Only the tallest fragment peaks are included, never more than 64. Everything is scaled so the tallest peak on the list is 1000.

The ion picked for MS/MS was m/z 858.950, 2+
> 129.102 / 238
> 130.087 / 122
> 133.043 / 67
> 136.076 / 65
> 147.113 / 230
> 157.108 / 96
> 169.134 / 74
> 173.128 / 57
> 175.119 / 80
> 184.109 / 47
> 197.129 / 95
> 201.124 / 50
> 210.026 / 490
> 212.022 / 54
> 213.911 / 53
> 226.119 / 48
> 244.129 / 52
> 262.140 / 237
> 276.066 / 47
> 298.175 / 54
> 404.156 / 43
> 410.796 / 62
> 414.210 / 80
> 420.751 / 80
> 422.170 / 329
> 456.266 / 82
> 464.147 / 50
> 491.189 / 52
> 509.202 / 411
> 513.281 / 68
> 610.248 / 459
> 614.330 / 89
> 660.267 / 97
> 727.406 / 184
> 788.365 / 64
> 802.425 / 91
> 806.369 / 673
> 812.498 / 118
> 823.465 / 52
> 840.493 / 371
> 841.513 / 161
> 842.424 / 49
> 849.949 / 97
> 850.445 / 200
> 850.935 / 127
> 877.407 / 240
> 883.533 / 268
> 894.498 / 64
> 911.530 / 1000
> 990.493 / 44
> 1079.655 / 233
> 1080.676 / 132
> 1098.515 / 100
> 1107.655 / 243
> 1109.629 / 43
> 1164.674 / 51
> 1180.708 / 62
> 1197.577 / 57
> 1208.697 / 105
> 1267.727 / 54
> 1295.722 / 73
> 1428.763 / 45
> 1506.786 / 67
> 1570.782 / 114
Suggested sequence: RQEVTLLAPVTSC(cam)DK
ID confidence: confident
Modifications: carbamidomethylation on C13
Formula: C72H125N21O25S
Matched intensity: 79%
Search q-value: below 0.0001
Measured neutral mass: 1715.885 Da
What each peak is:
| m/z | ion |
|---|---|
| 147.113 | y1 |
| 262.140 | y2 |
| 422.170 | y3 |
| 509.202 | y4 |
| 610.248 | y5 |
| 806.369 | y7 |
| 877.407 | y8 |
| 990.493 | y9 |
| 414.210 | b3 |
| 513.281 | b4 |
| 614.330 | b5 |
| 727.406 | b6 |
| 840.493 | b7 |
| 420.751 | b7^2+ |
| 911.530 | b8 |
| 456.266 | b8^2+ |
| 1107.655 | b10 |
| 1208.697 | b11 |
| 1295.722 | b12 |
| 1570.782 | b14 |
| 129.102 | y1-H2O |
| 130.087 | y1-NH3 |
| 244.129 | y2-H2O |
| 404.156 | y3-H2O |
| 491.189 | y4-H2O |
| 788.365 | y7-H2O |
| 823.465 | b7-NH3 |
| 894.498 | b8-NH3 |
| 812.498 | a7 |
| 883.533 | a8 |
| 1079.655 | a10 |
| 1180.708 | a11 |
| 1267.727 | a12 |
| 849.949 | precursor-H2O^2+ |
| 850.445 | precursor-NH3^2+ |
| 169.134 | internal PV-CO |
| 173.128 | internal VT-CO |
| 197.129 | internal PV |
| 201.124 | internal VT |
| 276.066 | internal C(cam)D |
| 298.175 | internal PVT |
| 464.147 | internal TSC(cam)D |
| 660.267 | internal PVTSC(cam)D |
| 133.043 | C(cam) immonium |

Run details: Species: Dreissena rostriformis bugensis. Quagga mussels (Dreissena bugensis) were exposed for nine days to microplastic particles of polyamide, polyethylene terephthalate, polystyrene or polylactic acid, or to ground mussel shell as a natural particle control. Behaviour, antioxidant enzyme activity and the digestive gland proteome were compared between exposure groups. Experimental condition: material: digestive gland. Protease used: trypsin. Mass spectrometer used: Q Exactive HF-X.